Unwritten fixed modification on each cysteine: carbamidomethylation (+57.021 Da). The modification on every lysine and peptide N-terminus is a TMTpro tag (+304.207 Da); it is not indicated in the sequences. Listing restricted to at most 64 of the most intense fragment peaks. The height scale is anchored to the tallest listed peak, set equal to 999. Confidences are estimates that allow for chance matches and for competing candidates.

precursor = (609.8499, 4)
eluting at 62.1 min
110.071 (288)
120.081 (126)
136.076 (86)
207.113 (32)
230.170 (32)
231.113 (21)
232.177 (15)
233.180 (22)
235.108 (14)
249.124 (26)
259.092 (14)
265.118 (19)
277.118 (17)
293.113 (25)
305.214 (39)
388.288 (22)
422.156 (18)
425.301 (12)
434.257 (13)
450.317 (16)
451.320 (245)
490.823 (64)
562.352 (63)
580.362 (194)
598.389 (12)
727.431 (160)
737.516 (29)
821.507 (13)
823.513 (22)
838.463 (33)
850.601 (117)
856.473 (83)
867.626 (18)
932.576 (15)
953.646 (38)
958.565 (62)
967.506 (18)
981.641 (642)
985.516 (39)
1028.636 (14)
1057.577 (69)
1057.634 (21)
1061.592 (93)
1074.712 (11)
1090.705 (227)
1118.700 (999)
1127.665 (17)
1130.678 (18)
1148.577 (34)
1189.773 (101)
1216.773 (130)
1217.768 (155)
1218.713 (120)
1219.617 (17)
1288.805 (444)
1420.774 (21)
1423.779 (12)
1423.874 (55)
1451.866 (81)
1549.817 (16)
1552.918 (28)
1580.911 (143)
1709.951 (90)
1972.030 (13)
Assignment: KLMHVAYEEFEK
Reliability: very high, 99%
Modifications: only the fixed ones; Molecular formula: C94[13C]21H181N19[15N]6O29S; Calculated mass: 2435.3704 Da; Precursor error: +0.0 ppm; Matched intensity: 84%; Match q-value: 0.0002; Order not shown by the fragments: none
Peak identities: 1118.700 (b4); 981.641 (b3); 1288.805 (b6); 110.071 (immonium H); 451.320 (y1); 1090.705 (a4); 580.362 (y2); 727.431 (y3); 1217.768 (b5); 1580.911 (b8); 120.081 (immonium F); 850.601 (b2); 1189.773 (a5); 1709.951 (b9); 136.076 (immonium Y); 856.473 (y4); 1451.866 (b7); 562.352 (y2-H2O); 1423.874 (a7); 305.214 (cleaved tag); 985.516 (y5); 953.646 (a3); 1148.577 (y6); 838.463 (y4-H2O); 207.113 (internal AY-CO); 737.516 (b1); 1552.918 (a8); 249.124 (internal EF-CO); 293.113 (internal YE); 265.118 (internal YE-CO); 967.506 (y5-H2O); 422.156 (internal YEE); 1219.617 (y7); 277.118 (internal EF); 235.108 (internal AY); 259.092 (internal EE)

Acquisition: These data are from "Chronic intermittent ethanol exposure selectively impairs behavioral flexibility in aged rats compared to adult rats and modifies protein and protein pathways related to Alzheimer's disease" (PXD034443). Sampled organism(s): Rattus norvegicus. The sample: material: hippocampus; time: aged (70 weeks old at start); tmt mix: ethanol gavage and water gavage rats; fraction: 11. Digestion: trypsin. Data were collected on Q Exactive HF.